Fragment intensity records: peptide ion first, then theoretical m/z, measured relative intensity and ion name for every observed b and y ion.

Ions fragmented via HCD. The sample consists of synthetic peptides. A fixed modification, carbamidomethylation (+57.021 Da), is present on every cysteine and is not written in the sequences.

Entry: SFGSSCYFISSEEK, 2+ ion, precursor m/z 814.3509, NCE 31
* 147.113:11 = y1
* 235.108:60 = b2
* 276.155:16 = y2
* 292.129:32 = b3
* 379.161:7 = b4
* 405.198:7 = y3
* 492.230:32 = y4
* 579.262:100 = y5
* 581.758:2 = y9²⁺
* 625.274:2 = y10²⁺
* 692.346:53 = y6
* 770.835:2 = y13²⁺
* 789.287:2 = b7
* 839.415:67 = y7
* 936.356:2 = b8
* 1002.478:54 = y8
* 1162.509:32 = y9
* 1249.541:41 = y10
* 1336.573:19 = y11
* 1393.594:69 = y12

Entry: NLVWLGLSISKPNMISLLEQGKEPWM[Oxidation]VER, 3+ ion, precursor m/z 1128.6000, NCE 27
* 175.119:34 = y1
* 228.134:57 = b2
* 327.203:99 = b3
* 403.230:21 = y3
* 513.282:51 = b4
* 574.282:12 = y9²⁺
* 626.366:35 = b5
* 683.388:26 = b6
* 796.472:23 = b7
* 833.397:48 = y6
* 962.440:17 = y7
* 1087.043:31 = y18²⁺
* 1147.556:32 = y9
* 1151.090:19 = y19²⁺
* 1194.606:50 = y20²⁺
* 1251.148:32 = y21²⁺
* 1276.201:17 = b23²⁺
* 1294.664:55 = y22²⁺
* 1379.717:100 = y24²⁺
* 1436.259:34 = y25²⁺
* 1529.299:46 = y26²⁺

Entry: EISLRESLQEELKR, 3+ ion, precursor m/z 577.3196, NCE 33
* 175.119:18 = y1
* 208.653:1 = y3²⁺
* 243.134:6 = b2
* 273.174:1 = y4²⁺
* 303.214:6 = y2
* 330.166:1 = b3
* 337.695:2 = y5²⁺
* 401.725:4 = y6²⁺
* 408.217:1 = b7²⁺
* 416.298:13 = y3
* 458.267:3 = y7²⁺
* 501.783:1 = y8²⁺
* 545.341:18 = y4
* 566.304:3 = y9²⁺
* 599.351:1 = b5
* 644.354:6 = y10²⁺
* 674.383:34 = y5
* 700.896:8 = y11²⁺
* 728.394:2 = b6
* 744.412:100 = y12²⁺
* 778.420:1 = b13²⁺
* 800.954:5 = y13²⁺
* 802.442:14 = y6
* 815.426:8 = b7
* 915.526:2 = y7
* 928.510:8 = b8
* 1002.558:1 = y8
* 1056.568:2 = b9
* 1131.600:1 = y9
* 1185.611:1 = b10

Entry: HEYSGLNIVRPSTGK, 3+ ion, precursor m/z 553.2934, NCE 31
* 147.113:29 = y1
* 204.134:21 = y2
* 267.109:88 = b2
* 305.182:6 = y3
* 372.722:6 = y7²⁺
* 429.264:11 = y8²⁺
* 430.172:8 = b3
* 486.285:16 = y9²⁺
* 489.267:23 = y5
* 571.338:14 = y11²⁺
* 574.226:22 = b5
* 585.307:20 = b10²⁺
* 614.854:34 = y12²⁺
* 645.368:22 = y6
* 677.349:9 = b12²⁺
* 687.310:28 = b6
* 696.386:100 = y13²⁺
* 727.873:16 = b13²⁺
* 744.436:39 = y7
* 756.384:21 = b14²⁺
* 760.907:69 = y14²⁺
* 801.353:30 = b7
* 857.520:14 = y8
* 971.563:21 = y9

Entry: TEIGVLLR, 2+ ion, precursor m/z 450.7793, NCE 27
* 175.119:6 = y1
* 231.098:100 = b2
* 250.681:1 = y4²⁺
* 279.192:1 = y5²⁺
* 288.203:5 = y2
* 335.734:6 = y6²⁺
* 344.182:4 = b3
* 400.255:1 = y7²⁺
* 401.203:2 = b4
* 401.287:16 = y3
* 500.271:1 = b5
* 500.355:8 = y4
* 557.377:82 = y5
* 613.356:1 = b6
* 670.461:89 = y6
* 799.504:4 = y7

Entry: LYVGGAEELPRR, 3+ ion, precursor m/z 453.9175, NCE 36
* 175.119:38 = y1
* 214.640:5 = y3²⁺
* 271.182:18 = y4²⁺
* 277.155:25 = b2
* 335.703:12 = y5²⁺
* 400.225:6 = y6²⁺
* 428.273:17 = y3
* 435.743:8 = y7²⁺
* 464.254:19 = y8²⁺
* 492.765:95 = y9²⁺
* 541.357:10 = y4
* 542.299:100 = y10²⁺
* 623.831:19 = y11²⁺
* 670.399:6 = y5
* 799.442:5 = y6
* 870.479:1 = y7
* 927.501:14 = y8
* 984.522:13 = y9

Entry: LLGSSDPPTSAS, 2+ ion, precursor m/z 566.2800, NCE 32
* 106.050:5 = y1
* 177.087:12 = y2
* 227.175:100 = b2
* 284.197:17 = b3
* 371.229:6 = b4
* 462.219:5 = y5
* 559.272:78 = y6
* 573.288:18 = b6
* 868.441:4 = b9
* 905.385:9 = y10
* 955.473:5 = b10

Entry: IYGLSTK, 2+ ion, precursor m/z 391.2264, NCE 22
* 147.113:1 = y1
* 248.160:2 = y2
* 277.155:14 = b2
* 334.176:2 = b3
* 334.684:2 = y6²⁺
* 335.193:5 = y3
* 447.260:1 = b4
* 448.277:2 = y4
* 505.298:100 = y5
* 668.361:76 = y6

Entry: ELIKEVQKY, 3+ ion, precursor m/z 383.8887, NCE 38
* 182.081:100 = y1
* 310.176:98 = y2
* 397.724:18 = y6²⁺
* 438.235:21 = y3
* 537.303:17 = y4
* 613.356:18 = b5
* 666.346:24 = y5
* 794.441:17 = y6

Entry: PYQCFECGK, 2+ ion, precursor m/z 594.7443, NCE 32
* 147.113:66 = y1
* 204.134:54 = y2
* 261.123:86 = b2
* 364.165:100 = y3
* 389.182:36 = b3
* 493.208:35 = y4
* 546.218:7 = y8²⁺
* 549.213:10 = b4
* 640.276:32 = y5
* 800.307:60 = y6
* 928.365:46 = y7
* 1091.428:43 = y8

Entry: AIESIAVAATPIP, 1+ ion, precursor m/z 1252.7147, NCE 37
* 116.071:8 = y1
* 185.128:100 = b2
* 229.155:4 = y2
* 314.171:41 = b3
* 326.207:7 = y3
* 401.203:90 = b4
* 514.287:19 = b5
* 585.324:33 = b6
* 684.393:6 = b7

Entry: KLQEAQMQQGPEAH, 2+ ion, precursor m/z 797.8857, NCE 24
* 156.077:100 = y1
* 227.114:36 = y2
* 242.186:6 = b2
* 370.245:11 = b3
* 453.209:23 = y4
* 499.287:15 = b4
* 510.231:50 = y5
* 570.325:15 = b5
* 638.289:21 = y6
* 677.296:27 = y12²⁺
* 698.383:14 = b6
* 720.351:16 = b13²⁺
* 733.838:16 = y13²⁺
* 766.348:16 = y7
* 829.424:24 = b7
* 897.388:28 = y8
* 957.482:18 = b8
* 1025.447:14 = y9
* 1085.541:32 = b9
* 1096.484:22 = y10
* 1142.562:14 = b10
* 1225.527:12 = y11
* 1368.658:14 = b12
* 1439.695:19 = b13

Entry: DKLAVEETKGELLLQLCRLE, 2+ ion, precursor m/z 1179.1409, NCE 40
* 148.060:5 = y1
* 244.129:80 = b2
* 357.213:70 = b3
* 417.246:16 = y3
* 428.250:100 = b4
* 527.319:23 = b5
* 577.276:35 = y4
* 656.361:7 = b6
* 690.360:44 = y5
* 785.404:6 = b7
* 818.419:50 = y6
* 886.452:9 = b8
* 931.503:55 = y7
* 1044.587:52 = y8
* 1157.671:50 = y9
* 1286.714:14 = y10
* 1343.735:86 = y11
* 1471.830:17 = y12
* 1572.878:11 = y13

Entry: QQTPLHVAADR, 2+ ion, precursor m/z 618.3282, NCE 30
* 175.119:47 = y1
* 257.124:15 = b2
* 290.146:2 = y2
* 334.677:19 = y6²⁺
* 358.172:12 = b3
* 361.183:8 = y3
* 391.219:1 = y7²⁺
* 432.220:33 = y4
* 439.746:38 = y8²⁺
* 490.270:26 = y9²⁺
* 531.289:30 = y5
* 554.299:1 = y10²⁺
* 668.347:35 = y6
* 705.368:1 = b6
* 781.432:10 = y7
* 878.484:100 = y8
* 979.532:44 = y9